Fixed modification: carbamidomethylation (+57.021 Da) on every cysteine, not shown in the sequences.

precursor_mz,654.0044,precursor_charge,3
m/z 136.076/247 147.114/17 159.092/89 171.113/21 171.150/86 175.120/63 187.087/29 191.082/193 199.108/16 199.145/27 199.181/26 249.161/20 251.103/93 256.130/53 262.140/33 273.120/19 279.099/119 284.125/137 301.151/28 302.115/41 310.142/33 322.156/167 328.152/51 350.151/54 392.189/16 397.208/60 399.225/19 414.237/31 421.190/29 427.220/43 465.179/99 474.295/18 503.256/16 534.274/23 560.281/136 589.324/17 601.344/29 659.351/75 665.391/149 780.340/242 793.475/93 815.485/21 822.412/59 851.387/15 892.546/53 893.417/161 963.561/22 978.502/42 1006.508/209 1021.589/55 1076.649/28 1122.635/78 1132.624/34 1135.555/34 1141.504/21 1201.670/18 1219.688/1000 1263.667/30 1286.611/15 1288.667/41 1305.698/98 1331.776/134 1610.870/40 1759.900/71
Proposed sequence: YWDYIPTEVKPFFVR (99%)
PTMs: none | Molecular formula: C98H134N20O23 | Precursor mass error: -0.9 ppm | Bonds covered: 8 of 14 | Neutral mass: 1958.991 Da
Annotation: 136.076 -> immonium Y, 159.092 -> immonium W, 171.113 -> internal PT-28, 175.120 -> y1, 199.108 -> internal PT, 251.103 -> internal DY-28, 279.099 -> internal DY, 302.115 -> internal WD, 310.142 -> internal PTE-18, 322.156 -> a2, 328.152 -> internal PTE, 350.151 -> b2, 427.220 -> internal PTEV, 465.179 -> b3, 601.344 -> y10-18^2+, 793.475 -> y6, 892.546 -> y7, 1021.589 -> y8, 1122.635 -> y9, 1201.670 -> y10-18, 1219.688 -> y10, 1610.870 -> y13

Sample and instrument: Biological source: Enterobacter cloacae. The peptides come from proteins digested with trypsin. Measurements were performed with Q Exactive Plus as the instrument. Where isotope peaks gave a fragment's charge, it was converted to its singly charged m/z.